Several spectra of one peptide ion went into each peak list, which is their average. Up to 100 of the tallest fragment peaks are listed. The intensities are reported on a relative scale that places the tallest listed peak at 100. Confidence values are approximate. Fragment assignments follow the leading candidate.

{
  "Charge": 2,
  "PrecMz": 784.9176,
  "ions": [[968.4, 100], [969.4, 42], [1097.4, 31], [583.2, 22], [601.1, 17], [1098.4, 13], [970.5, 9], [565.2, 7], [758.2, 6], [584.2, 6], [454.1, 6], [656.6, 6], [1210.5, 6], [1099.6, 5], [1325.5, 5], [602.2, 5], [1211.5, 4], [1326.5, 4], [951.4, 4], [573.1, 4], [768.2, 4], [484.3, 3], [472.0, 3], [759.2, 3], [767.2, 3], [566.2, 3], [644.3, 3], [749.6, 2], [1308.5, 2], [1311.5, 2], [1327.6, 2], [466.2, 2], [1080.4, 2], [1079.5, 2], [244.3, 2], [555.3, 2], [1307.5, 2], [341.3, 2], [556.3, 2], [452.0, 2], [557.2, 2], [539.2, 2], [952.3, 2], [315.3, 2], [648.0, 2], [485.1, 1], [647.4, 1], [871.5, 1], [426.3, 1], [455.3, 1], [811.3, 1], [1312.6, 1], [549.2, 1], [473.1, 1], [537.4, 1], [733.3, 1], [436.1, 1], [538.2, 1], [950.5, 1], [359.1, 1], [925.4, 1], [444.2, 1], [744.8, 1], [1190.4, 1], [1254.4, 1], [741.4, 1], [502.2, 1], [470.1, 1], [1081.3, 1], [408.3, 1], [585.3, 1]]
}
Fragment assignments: [(644.3, "y6"), (758.2, "y7 +N"), (968.4, "y9 +PI"), (1097.4, "y10 +E"), (1210.5, "y11 +L"), (1311.5, "y12 +T"), (472.0, "b5"), (601.1, "b6 +E"), (1325.5, "b13"), (951.4, "y9-NH3"), (454.1, "b5-H2O"), (583.2, "b6-H2O"), (1308.5, "b13-NH3"), (573.1, "a6"), (455.3, "b5-H2O 13C"), (473.1, "b5 13C"), (584.2, "b6-H2O 13C"), (602.2, "b6 13C"), (759.2, "y7 13C"), (952.3, "y9-NH3 13C"), (969.4, "y9 13C"), (1098.4, "y10 13C"), (1211.5, "y11 13C"), (1312.6, "y12 13C"), (1326.5, "b13 13C")]
Candidates, best first: {"TGVTLEPINSQNAPK": "near certain, 99%"}
Formula: C67H113N19O24 | Monoisotopic mass: 1567.8206 Da | Explained intensity: 76% | Stretches of unproven order: T1-V3, P7-I8, S10-A13, P14-K15

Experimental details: Sample from Escherichia coli. Frag. method: CID. The fragment scans are low resolution (about ±0.5 m/z).